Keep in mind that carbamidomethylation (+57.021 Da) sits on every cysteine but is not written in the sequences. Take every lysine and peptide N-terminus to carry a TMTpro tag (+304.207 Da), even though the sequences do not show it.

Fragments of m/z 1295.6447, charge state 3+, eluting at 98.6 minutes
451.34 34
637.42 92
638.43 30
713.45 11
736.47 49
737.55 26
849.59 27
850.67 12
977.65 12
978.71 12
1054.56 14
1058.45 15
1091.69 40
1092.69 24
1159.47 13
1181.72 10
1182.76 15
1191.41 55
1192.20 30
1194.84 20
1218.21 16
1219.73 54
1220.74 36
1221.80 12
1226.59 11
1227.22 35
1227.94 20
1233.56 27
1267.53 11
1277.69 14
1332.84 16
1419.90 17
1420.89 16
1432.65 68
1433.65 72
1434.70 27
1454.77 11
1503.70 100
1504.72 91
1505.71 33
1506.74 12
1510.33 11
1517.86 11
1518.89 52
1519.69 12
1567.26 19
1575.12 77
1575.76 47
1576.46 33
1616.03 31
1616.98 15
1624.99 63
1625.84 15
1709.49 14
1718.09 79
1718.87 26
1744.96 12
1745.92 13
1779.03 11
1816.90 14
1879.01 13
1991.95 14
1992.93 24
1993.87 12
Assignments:
451.34: y1
637.42: y2
736.47: y3
849.59: y4
977.65: y5
1092.69: y6
1220.74: y7
1191.41: y17(2+)
1227.22: y18(2+)
1709.49: y26(2+)
713.45: b3
1058.45: b6
1159.47: b7
1432.65: b9
1503.70: b10
1991.95: b14
1454.77: b22(2+)
1518.89: b23(2+)
1575.12: b24(2+)
1624.99: b25(2+)
1718.09: b26(2+)
1182.76: y17-H2O(2+)
1218.21: y18-H2O(2+)
1267.53: b19-H2O(2+)
1616.03: b25-H2O(2+)
638.43: y2+i
737.55: y3+i
850.67: y4+i
1221.80: y7+i
1433.65: b9+i
1504.72: b10+i
Assignment: YMNCGQTCIAPDYILCEASLQN(deam)QIVWK
Certainty: 20%
Not ruled out: YMNCGQTCIAPDYILCEASLQ(deam)NQIVWK [15%]; YMNCGQTCIAPDYILCEASLQNQIVWK with an M+1 precursor [10%]; YMNCGQ(deam)TCIAPDYILCEASLQNQIVWK [5%]
Precursor neutral mass: 3883.912 Da

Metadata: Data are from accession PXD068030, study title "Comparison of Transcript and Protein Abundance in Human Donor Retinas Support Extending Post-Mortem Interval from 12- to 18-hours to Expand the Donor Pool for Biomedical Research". Species of origin: Homo sapiens. Sample details: material: retina (macular punch inferior to fovea); mixed in multiplex: post-mortem interval 12 h and 18 h, 7 donors; fraction: high pH fraction 30% acetonitrile. Enzyme: trypsin. Instrument = Orbitrap Eclipse; fragmentation = CID. Fragment masses are of low resolution, good to about 0.5 m/z.